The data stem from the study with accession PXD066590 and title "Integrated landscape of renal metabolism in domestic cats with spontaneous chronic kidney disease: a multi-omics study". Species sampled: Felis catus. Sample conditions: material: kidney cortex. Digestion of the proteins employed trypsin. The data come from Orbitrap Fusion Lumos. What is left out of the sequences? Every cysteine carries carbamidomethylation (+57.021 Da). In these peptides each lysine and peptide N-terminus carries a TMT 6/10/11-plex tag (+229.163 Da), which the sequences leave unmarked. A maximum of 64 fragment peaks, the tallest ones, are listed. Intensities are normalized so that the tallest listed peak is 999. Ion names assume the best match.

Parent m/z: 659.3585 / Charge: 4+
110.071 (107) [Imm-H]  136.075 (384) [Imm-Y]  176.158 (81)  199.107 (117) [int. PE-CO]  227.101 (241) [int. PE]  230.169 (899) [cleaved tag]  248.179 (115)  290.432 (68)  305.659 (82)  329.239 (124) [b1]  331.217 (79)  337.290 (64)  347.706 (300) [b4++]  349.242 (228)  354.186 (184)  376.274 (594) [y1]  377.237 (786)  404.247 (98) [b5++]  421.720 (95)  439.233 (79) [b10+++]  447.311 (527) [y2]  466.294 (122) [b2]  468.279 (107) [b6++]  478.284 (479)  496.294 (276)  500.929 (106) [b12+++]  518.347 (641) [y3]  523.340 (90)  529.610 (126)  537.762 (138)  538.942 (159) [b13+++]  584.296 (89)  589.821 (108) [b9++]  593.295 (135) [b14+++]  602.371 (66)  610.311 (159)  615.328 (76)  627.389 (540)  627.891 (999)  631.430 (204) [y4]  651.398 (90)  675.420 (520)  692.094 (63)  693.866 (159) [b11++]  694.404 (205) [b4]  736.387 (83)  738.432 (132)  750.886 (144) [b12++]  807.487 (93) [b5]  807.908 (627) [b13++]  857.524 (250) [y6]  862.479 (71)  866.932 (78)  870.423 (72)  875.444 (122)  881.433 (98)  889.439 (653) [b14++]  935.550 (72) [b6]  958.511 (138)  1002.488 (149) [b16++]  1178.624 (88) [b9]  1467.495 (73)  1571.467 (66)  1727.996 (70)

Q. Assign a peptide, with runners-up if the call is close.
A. VHLDIQGGEHANNYPEIAAK (confidence 0.99)

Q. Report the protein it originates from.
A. GOLD domain-containing protein (TMED4, A0ABI7XRY0), residues 130 to 149.

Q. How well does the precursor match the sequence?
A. Expected m/z 659.3565; deviation +3.1 ppm.